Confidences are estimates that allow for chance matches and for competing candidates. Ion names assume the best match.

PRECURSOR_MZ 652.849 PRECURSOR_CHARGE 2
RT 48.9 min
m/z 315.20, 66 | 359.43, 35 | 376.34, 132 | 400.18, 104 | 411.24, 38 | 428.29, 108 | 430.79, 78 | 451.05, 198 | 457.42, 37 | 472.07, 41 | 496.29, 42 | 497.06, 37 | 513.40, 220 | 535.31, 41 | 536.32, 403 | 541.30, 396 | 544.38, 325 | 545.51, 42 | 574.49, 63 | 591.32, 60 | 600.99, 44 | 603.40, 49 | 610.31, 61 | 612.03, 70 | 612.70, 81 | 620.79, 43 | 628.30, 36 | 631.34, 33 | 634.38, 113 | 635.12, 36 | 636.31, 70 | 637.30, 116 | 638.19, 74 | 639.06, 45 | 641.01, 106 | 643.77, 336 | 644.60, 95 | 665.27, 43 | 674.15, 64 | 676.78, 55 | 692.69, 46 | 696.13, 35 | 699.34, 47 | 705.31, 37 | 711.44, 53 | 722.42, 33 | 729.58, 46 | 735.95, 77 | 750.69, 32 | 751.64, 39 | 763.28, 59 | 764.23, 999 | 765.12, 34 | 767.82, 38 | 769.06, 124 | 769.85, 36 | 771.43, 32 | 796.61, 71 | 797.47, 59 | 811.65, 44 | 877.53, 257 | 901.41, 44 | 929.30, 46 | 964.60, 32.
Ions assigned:
| m/z | ion |
|---|---|
| 764.23 | y4 |
| 536.32 | y2 |
| 541.30 | b5 |
| 643.77 | precursor-H2O²⁺ |
| 544.38 | y7²⁺ |
| 877.53 | y5 |
| 513.40 | a5 |
| 376.34 | y1 |
| 428.29 | b4 |
| 400.18 | a4 |
| 315.20 | b3 |
| 929.30 | b8 |
| 765.12 | y4+i |
Interpretation: C[Carbamidomethyl]GPLIDLC[Carbamidomethyl]K[TMT6plex]
Conf.: very strong, 99%
Elemental formula: C53[13C]4H98N13[15N]O16S2; Matched intensity: 54%; Backbone bonds with an ion: 6 of 8; Stretches of unproven order: C1-G2, D6-L7

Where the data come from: Species in the dataset: Homo sapiens and Mus musculus. Experimental condition: material: sorted blood reticulocytes; method: TMT multiplexed, SPS-MS3 with FAIMS; fraction: BPRP fraction 03. Protease for the digest: trypsin. Fragmentation by CID. Expect fragment mass errors of up to 0.5 m/z.